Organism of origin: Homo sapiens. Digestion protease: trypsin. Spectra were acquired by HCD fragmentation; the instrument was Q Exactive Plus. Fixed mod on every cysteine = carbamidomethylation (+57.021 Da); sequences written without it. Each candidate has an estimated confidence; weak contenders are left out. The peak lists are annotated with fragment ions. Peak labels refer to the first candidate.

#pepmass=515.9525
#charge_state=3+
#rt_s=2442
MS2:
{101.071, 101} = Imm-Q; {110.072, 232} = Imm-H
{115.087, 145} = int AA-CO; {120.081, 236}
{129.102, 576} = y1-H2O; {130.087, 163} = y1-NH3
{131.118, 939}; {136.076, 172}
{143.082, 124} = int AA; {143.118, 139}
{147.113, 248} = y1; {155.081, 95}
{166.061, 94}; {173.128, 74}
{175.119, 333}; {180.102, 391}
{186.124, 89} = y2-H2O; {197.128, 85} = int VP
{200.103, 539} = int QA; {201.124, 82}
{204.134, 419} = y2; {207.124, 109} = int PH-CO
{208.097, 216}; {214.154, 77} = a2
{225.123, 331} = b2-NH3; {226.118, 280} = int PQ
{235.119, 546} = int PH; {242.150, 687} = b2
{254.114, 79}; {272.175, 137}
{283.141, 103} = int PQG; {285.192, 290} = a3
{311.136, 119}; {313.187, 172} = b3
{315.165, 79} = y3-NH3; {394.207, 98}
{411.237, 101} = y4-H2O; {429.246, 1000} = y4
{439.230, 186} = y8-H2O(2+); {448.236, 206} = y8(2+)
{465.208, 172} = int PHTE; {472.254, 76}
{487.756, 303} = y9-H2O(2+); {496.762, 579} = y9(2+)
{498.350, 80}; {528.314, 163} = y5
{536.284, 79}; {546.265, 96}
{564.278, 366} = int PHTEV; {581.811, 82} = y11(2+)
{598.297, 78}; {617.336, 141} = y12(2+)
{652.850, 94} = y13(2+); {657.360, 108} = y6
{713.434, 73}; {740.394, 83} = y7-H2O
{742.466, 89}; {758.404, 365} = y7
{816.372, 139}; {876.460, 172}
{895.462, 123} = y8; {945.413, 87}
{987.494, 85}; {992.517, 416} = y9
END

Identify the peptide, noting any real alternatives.
LQAAGLPHTEVPQGK (confidence 0.99)

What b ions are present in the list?
b2 and b3.

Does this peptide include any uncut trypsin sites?
No missed sites.

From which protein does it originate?
Golgi membrane protein 1 (GOLM1, Q8NBJ4), residues 210 to 224.

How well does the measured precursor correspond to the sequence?
The theoretical m/z is 515.9510, which gives an error of +3.0 ppm.